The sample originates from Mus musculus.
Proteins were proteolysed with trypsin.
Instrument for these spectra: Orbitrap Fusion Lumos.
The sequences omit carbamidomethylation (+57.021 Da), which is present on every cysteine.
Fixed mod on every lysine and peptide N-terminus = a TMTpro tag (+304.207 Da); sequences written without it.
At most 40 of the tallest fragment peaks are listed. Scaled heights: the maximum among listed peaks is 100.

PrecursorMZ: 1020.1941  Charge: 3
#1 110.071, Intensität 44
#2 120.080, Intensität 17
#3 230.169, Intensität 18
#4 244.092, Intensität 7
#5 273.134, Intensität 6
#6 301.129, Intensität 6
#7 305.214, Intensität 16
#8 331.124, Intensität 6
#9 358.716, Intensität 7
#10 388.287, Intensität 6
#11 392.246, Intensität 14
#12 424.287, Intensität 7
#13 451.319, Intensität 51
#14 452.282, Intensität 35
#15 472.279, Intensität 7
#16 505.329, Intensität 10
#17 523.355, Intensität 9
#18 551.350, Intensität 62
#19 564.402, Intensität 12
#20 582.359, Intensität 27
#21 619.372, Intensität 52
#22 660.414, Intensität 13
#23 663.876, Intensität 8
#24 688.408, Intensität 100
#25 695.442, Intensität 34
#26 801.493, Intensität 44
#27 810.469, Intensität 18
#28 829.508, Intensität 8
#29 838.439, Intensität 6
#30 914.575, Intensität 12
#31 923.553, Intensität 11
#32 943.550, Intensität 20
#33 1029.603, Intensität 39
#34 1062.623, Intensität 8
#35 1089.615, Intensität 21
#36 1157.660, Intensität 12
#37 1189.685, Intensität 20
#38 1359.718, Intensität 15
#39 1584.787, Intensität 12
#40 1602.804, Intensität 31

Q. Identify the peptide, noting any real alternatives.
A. FVHLLDQSDQDFQEELDLMK - 0.99

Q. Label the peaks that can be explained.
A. 451.319 [y1] | 582.359 [y2] | 695.442 [y3] | 810.469 [y4] | 923.553 [y5] | 452.282 [b1] | 551.350 [b2] | 688.408 [b3] | 801.493 [b4] | 914.575 [b5] | 1029.603 [b6] | 1157.660 [b7] | 1359.718 [b9] | 1602.804 [b11] | 392.246 [b4-H2O²⁺] | 1584.787 [b11-H2O] | 424.287 [a1] | 523.355 [a2] | 660.414 [a3] | 244.092 [int(DQ)] | 331.124 [int(DQS)] | 110.071 [imm H] | 120.080 [imm F] | 305.214 [tag ion]
Further peaks fit a co-eluting peptide: SINPLGGFVHYGEVTNDFIMLK (3+), giving 505.329 [b2] | 564.402 [y2] | 619.372 [b3] | 829.508 [b5] | 943.550 [b7] | 1189.685 [b9]